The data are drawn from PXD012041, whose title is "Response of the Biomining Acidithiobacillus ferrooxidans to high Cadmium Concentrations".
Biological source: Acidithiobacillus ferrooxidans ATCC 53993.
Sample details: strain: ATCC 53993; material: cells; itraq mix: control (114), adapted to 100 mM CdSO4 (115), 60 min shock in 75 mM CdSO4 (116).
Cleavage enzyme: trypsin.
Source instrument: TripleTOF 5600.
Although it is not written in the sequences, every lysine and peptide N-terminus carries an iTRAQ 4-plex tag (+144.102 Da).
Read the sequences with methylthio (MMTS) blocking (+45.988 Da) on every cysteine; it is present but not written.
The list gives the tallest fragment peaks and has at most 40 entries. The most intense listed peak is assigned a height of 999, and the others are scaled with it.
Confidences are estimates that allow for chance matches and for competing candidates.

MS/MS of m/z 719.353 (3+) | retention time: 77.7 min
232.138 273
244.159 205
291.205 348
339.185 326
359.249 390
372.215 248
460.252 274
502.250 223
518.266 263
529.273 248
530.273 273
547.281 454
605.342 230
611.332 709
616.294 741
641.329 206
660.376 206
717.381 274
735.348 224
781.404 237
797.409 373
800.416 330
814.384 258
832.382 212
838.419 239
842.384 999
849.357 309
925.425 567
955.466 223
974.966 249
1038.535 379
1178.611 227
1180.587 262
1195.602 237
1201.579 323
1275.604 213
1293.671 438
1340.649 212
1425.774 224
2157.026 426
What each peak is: 842.384 b6, 616.294 b4, 611.332 y5, 925.425 y8, 1038.535 y9, 339.185 b2, 1201.579 y10, 502.250 b3, 955.466 b7
Assignment: GHYNPELYIQADHDLAR
Chance of being right: 0.90
Alternative assignments: none close
Mods: only the fixed ones
Explained intensity: 34%
Backbone bonds with an ion: 8 of 16
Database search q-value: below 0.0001
Protein: Alpha-1,4 glucan phosphorylase (DN052_05635, A0A2W1KJH2)
Position in protein: 717-733
Protein's organism: Acidithiobacillus ferrooxidans
Residues the ladder does not order: G1-H2, P5-E6, Q10-D12, H13-R17